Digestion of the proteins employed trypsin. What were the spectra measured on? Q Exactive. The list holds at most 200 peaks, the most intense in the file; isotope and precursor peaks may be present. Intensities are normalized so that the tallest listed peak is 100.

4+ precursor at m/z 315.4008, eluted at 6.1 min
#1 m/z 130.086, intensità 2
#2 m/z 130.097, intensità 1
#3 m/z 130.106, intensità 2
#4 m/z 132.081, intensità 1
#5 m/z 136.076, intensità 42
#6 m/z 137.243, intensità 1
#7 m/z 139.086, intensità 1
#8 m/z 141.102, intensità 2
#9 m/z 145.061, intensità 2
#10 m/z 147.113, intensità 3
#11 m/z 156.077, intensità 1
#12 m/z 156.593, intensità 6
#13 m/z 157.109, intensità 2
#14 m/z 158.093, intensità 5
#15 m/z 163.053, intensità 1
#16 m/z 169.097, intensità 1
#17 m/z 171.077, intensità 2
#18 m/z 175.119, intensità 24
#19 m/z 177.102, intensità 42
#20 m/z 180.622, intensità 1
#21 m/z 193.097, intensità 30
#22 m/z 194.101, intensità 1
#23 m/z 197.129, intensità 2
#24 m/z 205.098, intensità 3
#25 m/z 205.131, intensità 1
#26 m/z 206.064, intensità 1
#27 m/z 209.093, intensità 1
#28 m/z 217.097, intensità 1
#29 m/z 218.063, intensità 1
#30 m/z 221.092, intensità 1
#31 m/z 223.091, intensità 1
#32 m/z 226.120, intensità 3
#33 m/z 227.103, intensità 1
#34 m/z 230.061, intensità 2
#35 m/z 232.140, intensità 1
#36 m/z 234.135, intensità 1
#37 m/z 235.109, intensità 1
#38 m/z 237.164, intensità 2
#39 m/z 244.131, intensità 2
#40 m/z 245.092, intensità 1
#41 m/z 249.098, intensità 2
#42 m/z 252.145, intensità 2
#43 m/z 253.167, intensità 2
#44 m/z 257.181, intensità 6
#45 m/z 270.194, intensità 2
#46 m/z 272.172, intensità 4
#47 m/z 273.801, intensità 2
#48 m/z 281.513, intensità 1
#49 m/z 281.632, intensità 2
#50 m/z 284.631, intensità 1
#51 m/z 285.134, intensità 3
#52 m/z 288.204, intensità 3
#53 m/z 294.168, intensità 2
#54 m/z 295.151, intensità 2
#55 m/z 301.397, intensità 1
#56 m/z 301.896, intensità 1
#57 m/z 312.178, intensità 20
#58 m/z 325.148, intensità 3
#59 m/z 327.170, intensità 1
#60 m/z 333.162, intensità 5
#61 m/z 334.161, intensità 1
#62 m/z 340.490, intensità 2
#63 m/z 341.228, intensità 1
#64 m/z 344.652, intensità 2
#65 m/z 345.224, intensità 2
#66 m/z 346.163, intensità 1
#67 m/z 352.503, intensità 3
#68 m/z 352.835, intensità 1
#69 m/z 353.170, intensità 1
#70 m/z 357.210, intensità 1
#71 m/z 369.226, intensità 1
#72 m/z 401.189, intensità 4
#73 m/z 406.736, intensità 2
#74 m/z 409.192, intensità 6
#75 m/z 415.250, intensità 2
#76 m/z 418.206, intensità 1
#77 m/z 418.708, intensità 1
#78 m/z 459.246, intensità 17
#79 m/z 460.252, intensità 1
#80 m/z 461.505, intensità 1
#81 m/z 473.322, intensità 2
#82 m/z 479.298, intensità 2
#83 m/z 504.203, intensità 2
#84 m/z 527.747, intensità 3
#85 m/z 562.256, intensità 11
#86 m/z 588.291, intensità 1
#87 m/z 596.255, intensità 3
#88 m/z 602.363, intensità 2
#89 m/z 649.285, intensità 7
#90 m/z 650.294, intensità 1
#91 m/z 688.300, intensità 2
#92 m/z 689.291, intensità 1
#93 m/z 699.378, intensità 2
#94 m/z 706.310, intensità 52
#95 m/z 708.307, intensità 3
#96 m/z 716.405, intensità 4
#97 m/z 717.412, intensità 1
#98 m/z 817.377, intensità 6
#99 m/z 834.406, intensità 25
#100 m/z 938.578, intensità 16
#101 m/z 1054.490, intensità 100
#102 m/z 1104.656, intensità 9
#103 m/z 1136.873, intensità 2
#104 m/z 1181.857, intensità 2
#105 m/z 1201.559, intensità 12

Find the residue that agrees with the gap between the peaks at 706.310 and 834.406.
Difference 128.096, in line with lysine (K) (residue mass 128.095).

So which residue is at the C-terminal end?
It is arginine (R).

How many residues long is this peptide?
Number of residues: 11.

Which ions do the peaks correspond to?
175.119 = y1; 312.178 = y2; 156.593 = y2²⁺; 459.246 = y3; 562.256 = y4; 281.632 = y4²⁺; 649.285 = y5; 325.148 = y5²⁺; 706.310 = y6; 834.406 = y7; 333.162 = y8³⁺; 1054.490 = y9; 527.747 = y9²⁺; 1201.559 = y10; 401.189 = y10³⁺; 205.098 = b2; 157.109 = y1-H2O; 158.093 = y1-NH3; 294.168 = y2-H2O; 295.151 = y2-NH3; 688.300 = y6-H2O; 344.652 = y6-H2O²⁺; 817.377 = y7-NH3; 409.192 = y7-NH3²⁺; 177.102 = a2; 145.061 = internal GS; 193.097 = internal GY-CO; 221.092 = internal GY; 285.134 = internal FH; 136.076 = Imm-Y; 194.101 = internal GY-CO iso1; 460.252 = y3 iso1; 650.294 = y5 iso1

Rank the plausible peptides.
1. GFGYKGSCFHR - confident

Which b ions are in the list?
b2.

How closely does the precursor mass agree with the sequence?
By calculation the m/z is 315.4001, which means an error of +2.2 ppm.

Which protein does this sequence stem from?
Peptidyl-prolyl cis-trans isomerase A (PPIA, P62938, Chlorocebus aethiops), residues 45 to 55; the same sequence is also encoded elsewhere (other genes: 2).

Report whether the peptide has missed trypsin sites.
1, located after K5.